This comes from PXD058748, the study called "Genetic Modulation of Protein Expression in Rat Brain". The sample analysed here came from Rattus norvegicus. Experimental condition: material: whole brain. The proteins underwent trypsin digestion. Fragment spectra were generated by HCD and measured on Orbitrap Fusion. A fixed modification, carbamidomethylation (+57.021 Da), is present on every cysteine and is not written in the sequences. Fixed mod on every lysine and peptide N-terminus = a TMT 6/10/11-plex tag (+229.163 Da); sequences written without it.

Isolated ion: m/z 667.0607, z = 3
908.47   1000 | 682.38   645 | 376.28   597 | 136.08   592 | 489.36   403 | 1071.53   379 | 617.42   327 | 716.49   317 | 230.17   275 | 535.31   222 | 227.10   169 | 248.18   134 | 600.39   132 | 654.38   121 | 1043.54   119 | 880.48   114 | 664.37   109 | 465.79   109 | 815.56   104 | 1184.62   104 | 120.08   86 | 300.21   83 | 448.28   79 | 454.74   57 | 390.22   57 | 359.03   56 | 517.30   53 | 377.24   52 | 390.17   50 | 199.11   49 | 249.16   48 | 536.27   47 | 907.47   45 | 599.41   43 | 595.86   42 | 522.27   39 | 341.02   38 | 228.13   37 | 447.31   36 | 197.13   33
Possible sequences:
  FASFPEYLVVQIK	secure
Chemical formula: C92[13C]8H153N17[15N]2O23; Error: +0.3 ppm; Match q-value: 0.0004; Order not shown by the fragments: P5-E6
Peak annotations:
120.08,imm. F
136.08,imm. Y
199.11,internal PE-CO
227.10,internal PE
228.13,internal VQ
230.17,intact tag
376.28,y1
377.24,b1
390.17,internal PEY
448.28,b2
489.36,y2
517.30,b3-H2O
535.31,b3
599.41,y3-H2O
600.39,y3-NH3
617.42,y3
654.38,a4
664.37,b4-H2O
682.38,b4
716.49,y4
815.56,y5
880.48,a6
908.47,b6
1043.54,a7
1071.53,b7
1184.62,b8